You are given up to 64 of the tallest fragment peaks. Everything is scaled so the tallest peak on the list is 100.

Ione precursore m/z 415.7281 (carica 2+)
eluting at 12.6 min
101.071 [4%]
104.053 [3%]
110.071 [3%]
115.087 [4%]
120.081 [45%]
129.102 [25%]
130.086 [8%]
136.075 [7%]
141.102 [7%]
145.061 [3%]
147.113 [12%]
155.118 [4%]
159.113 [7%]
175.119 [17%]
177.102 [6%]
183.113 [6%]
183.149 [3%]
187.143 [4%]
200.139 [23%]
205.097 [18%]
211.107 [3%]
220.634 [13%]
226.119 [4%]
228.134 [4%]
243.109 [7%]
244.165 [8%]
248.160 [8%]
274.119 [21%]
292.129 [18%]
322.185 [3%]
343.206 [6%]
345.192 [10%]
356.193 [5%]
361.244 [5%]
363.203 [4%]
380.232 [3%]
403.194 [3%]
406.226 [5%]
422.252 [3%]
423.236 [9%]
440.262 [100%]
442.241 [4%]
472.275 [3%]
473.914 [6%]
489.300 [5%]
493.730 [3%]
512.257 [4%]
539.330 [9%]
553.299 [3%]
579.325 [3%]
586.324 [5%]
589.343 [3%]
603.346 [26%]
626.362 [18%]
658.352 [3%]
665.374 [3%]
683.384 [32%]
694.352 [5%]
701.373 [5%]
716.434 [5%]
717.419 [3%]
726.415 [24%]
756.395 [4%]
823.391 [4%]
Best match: FGSVPPAR
Estimated probability: 90%
Other possibilities: -
Formula: C38H59N11O10 | Calculated mass: 829.4446 Da | Precursor error: -3.6 ppm | Share of listed intensity explained: 51% | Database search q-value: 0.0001 | Precursor neutral mass: 829.442 Da | Order taken from the database: P6-A7
Peak assignments:
101.071 [4%] <unassigned>
104.053 [3%] <unassigned>
110.071 [3%] <unassigned>
115.087 [4%] <unassigned>
120.081 [45%] <imm F>
129.102 [25%] <unassigned>
130.086 [8%] <unassigned>
136.075 [7%] <unassigned>
141.102 [7%] <unassigned>
145.061 [3%] <internal GS>
147.113 [12%] <unassigned>
155.118 [4%] <unassigned>
159.113 [7%] <unassigned>
175.119 [17%] <y1>
177.102 [6%] <a2>
183.113 [6%] <unassigned>
183.149 [3%] <unassigned>
187.143 [4%] <unassigned>
200.139 [23%] <unassigned>
205.097 [18%] <b2>
211.107 [3%] <unassigned>
220.634 [13%] <y4^2>
226.119 [4%] <unassigned>
228.134 [4%] <unassigned>
243.109 [7%] <unassigned>
244.165 [8%] <unassigned>
248.160 [8%] <unassigned>
274.119 [21%] <b3-H2O>
292.129 [18%] <b3>
322.185 [3%] <unassigned>
343.206 [6%] <y3>
345.192 [10%] <unassigned>
356.193 [5%] <unassigned>
361.244 [5%] <unassigned>
363.203 [4%] <unassigned>
380.232 [3%] <unassigned>
403.194 [3%] <unassigned>
406.226 [5%] <unassigned>
422.252 [3%] <y4-H2O>
423.236 [9%] <y4-NH3>
440.262 [100%] <y4>
442.241 [4%] <unassigned>
472.275 [3%] <unassigned>
473.914 [6%] <unassigned>
489.300 [5%] <unassigned>
493.730 [3%] <unassigned>
512.257 [4%] <unassigned>
539.330 [9%] <y5>
553.299 [3%] <unassigned>
579.325 [3%] <unassigned>
586.324 [5%] <unassigned>
589.343 [3%] <unassigned>
603.346 [26%] <unassigned>
626.362 [18%] <y6>
658.352 [3%] <unassigned>
665.374 [3%] <y7-H2O>
683.384 [32%] <y7>
694.352 [5%] <unassigned>
701.373 [5%] <unassigned>
716.434 [5%] <unassigned>
717.419 [3%] <unassigned>
726.415 [24%] <unassigned>
756.395 [4%] <unassigned>
823.391 [4%] <unassigned>

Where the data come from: The sample is from Akkermansia muciniphila ATCC BAA-835. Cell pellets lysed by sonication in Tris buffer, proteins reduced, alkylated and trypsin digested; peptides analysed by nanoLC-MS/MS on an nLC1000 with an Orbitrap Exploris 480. Sample details: strain: MucT (ATCC BAA-835); material: cells; medium: basal medium; treatment: vehicle control; time: 21 h. The sample was digested using trypsin. Instrument used: Orbitrap Exploris 480. Fragmentation used: HCD.